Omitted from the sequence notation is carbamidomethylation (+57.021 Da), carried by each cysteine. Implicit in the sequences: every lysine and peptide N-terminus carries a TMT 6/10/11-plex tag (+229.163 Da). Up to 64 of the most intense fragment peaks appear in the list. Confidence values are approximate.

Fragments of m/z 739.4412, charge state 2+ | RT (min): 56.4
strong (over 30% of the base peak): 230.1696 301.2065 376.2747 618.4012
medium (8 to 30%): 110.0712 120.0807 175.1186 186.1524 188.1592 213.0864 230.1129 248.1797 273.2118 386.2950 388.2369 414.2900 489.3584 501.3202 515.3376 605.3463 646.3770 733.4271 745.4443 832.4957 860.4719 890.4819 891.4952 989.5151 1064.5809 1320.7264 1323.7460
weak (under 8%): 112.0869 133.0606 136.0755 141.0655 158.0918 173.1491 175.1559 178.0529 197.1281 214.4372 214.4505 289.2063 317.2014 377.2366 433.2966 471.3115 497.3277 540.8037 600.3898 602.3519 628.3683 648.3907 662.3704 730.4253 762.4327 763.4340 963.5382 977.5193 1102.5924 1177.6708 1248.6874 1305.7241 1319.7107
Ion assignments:
376.27  y1
489.36  y2
618.40  y3
733.43  y4
832.50  y5
963.54  y6
1064.58  y7
1177.67  y8
301.21  b1
414.29  b2
515.34  b3
646.38  b4
745.44  b5
860.47  b6
989.52  b7
1102.59  b8
600.39  y3-H2O
497.33  b3-H2O
628.37  b4-H2O
273.21  a1
386.30  a2
730.43  prec-H2O++
230.17  tag ion
Hits:
#1 AITMVDELK (0.99)
PTMs: only the fixed ones
Chemical formula: C60[13C]8H118N12[15N]2O19S
Mass error: +3.4 ppm

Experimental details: Protease used: trypsin.